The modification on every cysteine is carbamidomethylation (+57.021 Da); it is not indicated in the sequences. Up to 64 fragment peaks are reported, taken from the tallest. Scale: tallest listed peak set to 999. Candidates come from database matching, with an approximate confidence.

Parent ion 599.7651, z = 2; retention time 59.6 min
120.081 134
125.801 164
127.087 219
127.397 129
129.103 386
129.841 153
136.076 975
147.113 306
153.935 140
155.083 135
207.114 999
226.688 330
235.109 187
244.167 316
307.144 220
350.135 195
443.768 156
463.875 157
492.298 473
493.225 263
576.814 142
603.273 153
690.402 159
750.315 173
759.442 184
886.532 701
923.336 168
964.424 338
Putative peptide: AYDVEQWCK
Reliability: 99%
Mods: only the fixed ones | Molecular formula: C53H75N13O17S | Theoretical neutral mass: 1197.5125 Da | Matched intensity: 50% | Bonds covered: 5 of 8 | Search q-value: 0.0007 | Measured neutral mass: 1197.516 Da | Order taken from the database: A1-Y2, V4-Q6
Assigned peaks:
* 207.11 = a2
* 136.08 = imm Y
* 129.10 = y1-H2O
* 964.42 = y7
* 147.11 = y1
* 493.23 = y3
* 307.14 = y2
* 350.14 = b3
* 235.11 = b2
* 603.27 = y4-H2O

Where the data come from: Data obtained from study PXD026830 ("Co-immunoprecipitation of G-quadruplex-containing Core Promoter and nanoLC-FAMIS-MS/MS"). The sample was prepared from Homo sapiens. Conditions of this sample: strain: HEK293T; material: nuclear extract; extract: pull-down with biotinylated G4-containing core promoter DNA; treatment: TMPyP4; dose: 20 µM. Enzyme used for proteolysis: trypsin. Fragmentation by HCD; spectra measured on Orbitrap Exploris 480.